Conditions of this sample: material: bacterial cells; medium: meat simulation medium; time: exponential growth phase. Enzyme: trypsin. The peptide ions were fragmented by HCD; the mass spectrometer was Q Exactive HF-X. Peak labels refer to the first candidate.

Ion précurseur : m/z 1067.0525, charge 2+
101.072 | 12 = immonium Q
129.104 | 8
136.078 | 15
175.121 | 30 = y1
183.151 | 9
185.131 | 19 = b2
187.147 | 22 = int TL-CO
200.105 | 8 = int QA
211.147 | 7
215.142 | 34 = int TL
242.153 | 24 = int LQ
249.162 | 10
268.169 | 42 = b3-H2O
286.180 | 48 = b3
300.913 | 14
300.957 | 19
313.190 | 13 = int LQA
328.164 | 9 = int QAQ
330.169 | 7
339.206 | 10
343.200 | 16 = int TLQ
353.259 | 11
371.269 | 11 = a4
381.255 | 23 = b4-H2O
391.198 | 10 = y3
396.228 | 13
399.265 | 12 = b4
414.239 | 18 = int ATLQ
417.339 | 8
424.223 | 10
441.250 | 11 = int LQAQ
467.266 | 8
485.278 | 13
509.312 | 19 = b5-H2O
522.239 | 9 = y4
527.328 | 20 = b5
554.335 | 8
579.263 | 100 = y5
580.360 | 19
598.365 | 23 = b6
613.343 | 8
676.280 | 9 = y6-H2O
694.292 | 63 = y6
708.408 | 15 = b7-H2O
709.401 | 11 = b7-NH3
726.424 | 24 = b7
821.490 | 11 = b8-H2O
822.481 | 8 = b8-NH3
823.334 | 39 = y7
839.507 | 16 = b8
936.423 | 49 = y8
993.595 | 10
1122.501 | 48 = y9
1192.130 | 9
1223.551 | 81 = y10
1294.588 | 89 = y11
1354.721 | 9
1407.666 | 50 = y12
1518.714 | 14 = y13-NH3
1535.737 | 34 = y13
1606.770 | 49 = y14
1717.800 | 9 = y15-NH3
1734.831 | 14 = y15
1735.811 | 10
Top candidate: LATLQAQLATWLEN(deam)GMTDR, 99%
Mods: deamidation on N14
Molecular formula: C92H149N25O31S
Calculated mass: 2132.0572 Da
Precursor error: +15.6 ppm
Explained intensity: 83%
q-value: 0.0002
Precursor neutral mass: 2132.090 Da